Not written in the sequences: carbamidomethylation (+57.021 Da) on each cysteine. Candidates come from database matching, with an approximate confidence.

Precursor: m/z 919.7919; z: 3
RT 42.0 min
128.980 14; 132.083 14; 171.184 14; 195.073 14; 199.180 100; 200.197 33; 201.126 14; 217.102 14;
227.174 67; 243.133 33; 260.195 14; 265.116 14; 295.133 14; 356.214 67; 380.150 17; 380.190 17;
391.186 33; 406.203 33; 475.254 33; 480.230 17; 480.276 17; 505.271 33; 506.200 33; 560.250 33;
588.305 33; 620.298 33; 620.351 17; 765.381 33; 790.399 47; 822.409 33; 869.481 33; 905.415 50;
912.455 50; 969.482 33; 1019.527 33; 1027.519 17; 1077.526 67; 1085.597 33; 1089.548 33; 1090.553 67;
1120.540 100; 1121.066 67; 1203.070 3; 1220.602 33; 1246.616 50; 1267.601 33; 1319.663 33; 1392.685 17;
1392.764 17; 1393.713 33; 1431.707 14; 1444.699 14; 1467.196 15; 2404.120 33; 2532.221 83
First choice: ILEYSTDLGELMFGVAIDGLDDKSR
Assignment confidence: 90%
PTMs: none
Elemental formula: C121H193N29O42S
Mass error: -1.4 ppm
Explained intensity: 26%
Bonds covered: 8 of 24
Precursor neutral mass: 2756.354 Da
Order not fixed by the main ion series: Y4-M12, F13-V15, A16-I17, G19-L20, D22-R25
Peak labels:
- 505.271: y4
- 620.298: y5 +D
- 790.399: y7 +GL
- 905.415: y8 +D
- 1089.548: y10 +AI
- 1392.685: y13 +FGV
- 227.174: b2 +IL
- 356.214: b3 +E
- 588.305: b5-H2O
- 199.180: a2

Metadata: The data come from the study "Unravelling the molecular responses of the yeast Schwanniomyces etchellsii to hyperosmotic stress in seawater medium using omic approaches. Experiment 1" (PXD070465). The sample: organism: Schwanniomyces etchellsii; strain: CECT 11406; material: yeast cells. Peptides were generated by digestion with trypsin. Instrument: TripleTOF 6600+.